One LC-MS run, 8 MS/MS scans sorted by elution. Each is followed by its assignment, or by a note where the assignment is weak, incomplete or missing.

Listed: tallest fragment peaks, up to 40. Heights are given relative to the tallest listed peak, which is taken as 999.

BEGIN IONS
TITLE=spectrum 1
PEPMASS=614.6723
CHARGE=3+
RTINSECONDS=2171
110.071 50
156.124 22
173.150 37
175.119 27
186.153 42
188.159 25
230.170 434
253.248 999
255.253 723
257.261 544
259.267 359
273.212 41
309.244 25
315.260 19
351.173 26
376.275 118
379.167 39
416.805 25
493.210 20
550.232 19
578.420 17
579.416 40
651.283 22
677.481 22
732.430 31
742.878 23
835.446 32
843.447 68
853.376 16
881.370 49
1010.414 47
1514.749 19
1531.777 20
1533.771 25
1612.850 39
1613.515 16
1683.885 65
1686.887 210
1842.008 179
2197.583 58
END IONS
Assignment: [+229.1629]-C[+45.9877]NGTTEEVK[+229.1629]K[+229.1629]
Conf.: very likely, 90%
Alternatives: none
What each peak is: y1 = 376.275, y3++ = 416.805, y9++ = 732.430, b1 = 379.167, b2 = 493.210, b3 = 550.232, b4 = 651.283, b6 = 881.370, b7 = 1010.414, a1 = 351.173, a6 = 853.376, precursor = 1842.008, cleaved tag = 230.170

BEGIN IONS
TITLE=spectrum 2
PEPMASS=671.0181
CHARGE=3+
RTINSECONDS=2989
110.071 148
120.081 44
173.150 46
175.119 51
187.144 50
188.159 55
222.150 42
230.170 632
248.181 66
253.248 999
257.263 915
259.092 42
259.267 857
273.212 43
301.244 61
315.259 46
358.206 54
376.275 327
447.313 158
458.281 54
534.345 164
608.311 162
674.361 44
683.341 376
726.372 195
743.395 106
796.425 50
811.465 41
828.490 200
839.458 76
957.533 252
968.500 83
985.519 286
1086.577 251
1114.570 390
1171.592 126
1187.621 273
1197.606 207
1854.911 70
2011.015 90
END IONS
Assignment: [+229.1629]-GRENGLEETIC[+45.9877]SAK[+229.1629]
Conf.: very likely, 90%
Alternatives: none
Source protein: Cupin type-1 domain-containing protein (KIW84_061704, A0A9D4W4Y0)
What each peak is: y1 = 376.275, y2 = 447.313, y3 = 534.345, y4 = 683.341, y5 = 796.425, b2++ = 222.150, b5 = 743.395, b7 = 985.519, b8 = 1114.570, b9++ = 608.311, b5-NH3 = 726.372, b6-NH3 = 839.458, b7-NH3 = 968.500, b9-H2O = 1197.606, a7 = 957.533, a8 = 1086.577, cleaved tag = 230.170

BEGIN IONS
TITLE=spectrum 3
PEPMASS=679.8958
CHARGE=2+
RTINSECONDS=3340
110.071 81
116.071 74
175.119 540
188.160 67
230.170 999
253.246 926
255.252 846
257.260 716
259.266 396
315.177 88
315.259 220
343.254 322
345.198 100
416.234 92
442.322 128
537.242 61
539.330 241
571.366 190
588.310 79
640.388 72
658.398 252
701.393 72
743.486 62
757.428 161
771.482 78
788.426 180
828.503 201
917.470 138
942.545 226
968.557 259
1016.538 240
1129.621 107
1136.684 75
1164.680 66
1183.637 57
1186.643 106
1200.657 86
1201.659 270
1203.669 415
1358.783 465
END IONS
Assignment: [TMT6plex]-LVESLGNLER
Conf.: near certain, 99%
Alternatives: none
Precursor mass error: +0.2 ppm
Source protein: Acetylornithine deacetylase (KIW84_025080, A0A9D4YHB1)
What each peak is: y1 = 175.119, y5 = 588.310, y6 = 701.393, y7 = 788.426, y8 = 917.470, y9 = 1016.538, b1 = 343.254, b2 = 442.322, b3 = 571.366, b4 = 658.398, b5 = 771.482, b6 = 828.503, b7 = 942.545, b4-H2O = 640.388, a1 = 315.259, a5 = 743.486, precursor = 1358.783, cleaved tag = 230.170

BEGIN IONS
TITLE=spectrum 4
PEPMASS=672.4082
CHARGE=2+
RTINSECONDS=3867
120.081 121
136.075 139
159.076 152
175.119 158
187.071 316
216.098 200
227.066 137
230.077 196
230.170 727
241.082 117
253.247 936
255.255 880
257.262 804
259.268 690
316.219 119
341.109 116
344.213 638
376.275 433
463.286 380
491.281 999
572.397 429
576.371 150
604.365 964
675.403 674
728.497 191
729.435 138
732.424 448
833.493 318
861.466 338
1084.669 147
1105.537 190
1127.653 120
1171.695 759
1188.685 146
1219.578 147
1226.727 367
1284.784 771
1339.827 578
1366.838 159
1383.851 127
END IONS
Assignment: [TMT6plex]-ITDAVVLIDR
Conf.: toss-up, 60%
Alternatives: other [toss-up, 40%]
What each peak is: y1 = 175.119, b5 = 729.435, cleaved tag = 230.170

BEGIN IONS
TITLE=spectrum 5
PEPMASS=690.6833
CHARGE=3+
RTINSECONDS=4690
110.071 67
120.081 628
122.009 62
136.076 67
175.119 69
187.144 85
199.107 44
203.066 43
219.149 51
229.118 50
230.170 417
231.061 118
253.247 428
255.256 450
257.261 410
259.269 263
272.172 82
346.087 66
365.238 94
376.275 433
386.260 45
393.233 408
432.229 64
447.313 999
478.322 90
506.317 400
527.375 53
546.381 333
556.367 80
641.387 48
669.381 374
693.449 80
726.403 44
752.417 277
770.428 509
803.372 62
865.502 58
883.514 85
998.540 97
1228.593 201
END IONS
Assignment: [+229.1629]-YIYTIDDDC[+45.9877]FVAK[+229.1629]
Conf.: very likely, 90%
Alternatives: none
Source protein: Probable UDP-arabinopyranose mutase 1 (UPTG, O04300)
What each peak is: y1 = 376.275, y2 = 447.313, y3 = 546.381, y4 = 693.449, b1 = 393.233, b2 = 506.317, b3 = 669.381, b4 = 770.428, b5 = 883.514, b6 = 998.540, b8 = 1228.593, b4-H2O = 752.417, b5-H2O = 865.502, a1 = 365.238, a2 = 478.322, a3 = 641.387, internal DD-CO = 203.066, internal ID = 229.118, internal DD = 231.061, internal DDD = 346.087, imm F = 120.081, imm Y = 136.076, cleaved tag = 230.170

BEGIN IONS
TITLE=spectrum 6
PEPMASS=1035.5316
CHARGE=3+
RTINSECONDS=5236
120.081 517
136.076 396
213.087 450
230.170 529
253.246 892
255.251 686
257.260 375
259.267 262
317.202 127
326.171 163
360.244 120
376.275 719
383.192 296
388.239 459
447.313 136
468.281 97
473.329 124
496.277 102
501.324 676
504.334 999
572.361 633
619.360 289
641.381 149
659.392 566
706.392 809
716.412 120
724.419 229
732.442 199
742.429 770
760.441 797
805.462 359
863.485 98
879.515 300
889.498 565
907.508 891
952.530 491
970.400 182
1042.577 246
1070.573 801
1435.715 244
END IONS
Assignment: [TMT6plex]-SAIASTFYPDLGIEDDDIFVSDGAK[TMT6plex]
Conf.: near certain, 99%
Alternatives: none
Precursor mass error: +2.8 ppm
Source protein: Aminotransferase class I/classII large domain-containing protein (KIW84_072703, A0A9D4ZXV3)
What each peak is: y1 = 376.275, y2 = 447.313, y3 = 504.334, y4 = 619.360, y5 = 706.392, y6 = 805.462, y7 = 952.530, b1 = 317.202, b2 = 388.239, b3 = 501.324, b4 = 572.361, b5 = 659.392, b6 = 760.441, b7 = 907.508, b8 = 1070.573, b5-H2O = 641.381, b6-H2O = 742.429, b7-H2O = 889.498, a2 = 360.244, a3 = 473.329, a6 = 732.442, a7 = 879.515, a8 = 1042.577, internal PD = 213.087, internal PDL = 326.171, internal PDLG = 383.192, internal PDLGI = 496.277, imm F = 120.081, imm Y = 136.076, cleaved tag = 230.170

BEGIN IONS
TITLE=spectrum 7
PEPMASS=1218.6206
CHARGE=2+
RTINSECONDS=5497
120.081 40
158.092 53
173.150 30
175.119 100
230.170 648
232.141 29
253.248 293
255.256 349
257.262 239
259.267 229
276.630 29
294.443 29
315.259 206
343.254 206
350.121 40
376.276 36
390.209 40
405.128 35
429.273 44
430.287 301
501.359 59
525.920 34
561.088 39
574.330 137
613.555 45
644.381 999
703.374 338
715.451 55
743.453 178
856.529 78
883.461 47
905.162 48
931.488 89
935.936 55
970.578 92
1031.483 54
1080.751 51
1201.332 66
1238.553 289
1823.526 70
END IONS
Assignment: [+229.1629]-ISVDVLNLDGC[+45.9877]TIDEALASGR
Conf.: very likely, 90%
Alternatives: none
What each peak is: y1 = 175.119, y2 = 232.141, y4 = 390.209, y6 = 574.330, y7 = 703.374, y9 = 931.488, y12 = 1238.553, b1 = 343.254, b2 = 430.287, b4 = 644.381, b5 = 743.453, b6 = 856.529, b7 = 970.578, y1-NH3 = 158.092, a1 = 315.259, a3 = 501.359, a5 = 715.451, cleaved tag = 230.170

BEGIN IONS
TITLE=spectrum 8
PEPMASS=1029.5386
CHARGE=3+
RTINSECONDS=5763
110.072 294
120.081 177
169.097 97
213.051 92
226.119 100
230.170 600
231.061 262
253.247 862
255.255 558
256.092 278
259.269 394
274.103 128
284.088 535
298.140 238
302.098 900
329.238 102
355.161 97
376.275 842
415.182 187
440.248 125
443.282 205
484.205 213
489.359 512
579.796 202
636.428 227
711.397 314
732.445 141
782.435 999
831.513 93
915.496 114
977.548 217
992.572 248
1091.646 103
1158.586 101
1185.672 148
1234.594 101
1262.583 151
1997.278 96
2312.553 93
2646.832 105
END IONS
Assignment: [+229.1629]-VNPGNAPLVVGQLLDDEC[+45.9877]PEDFIK[+229.1629]
Conf.: very likely, 90%
Alternatives: none
What each peak is: y1 = 376.275, y2 = 489.359, y3 = 636.428, y6 = 977.548, b1 = 329.238, b2 = 443.282, b5 = 711.397, b6 = 782.435, b8 = 992.572, b9 = 1091.646, imm F = 120.081, cleaved tag = 230.170

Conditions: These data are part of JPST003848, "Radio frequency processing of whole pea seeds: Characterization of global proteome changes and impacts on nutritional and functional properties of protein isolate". The sample is from Lathyrus oleraceus subsp. oleraceus. Experimental condition: material: seed protein isolate. The proteins had been digested by trypsin. The peptides were measured on Q Exactive.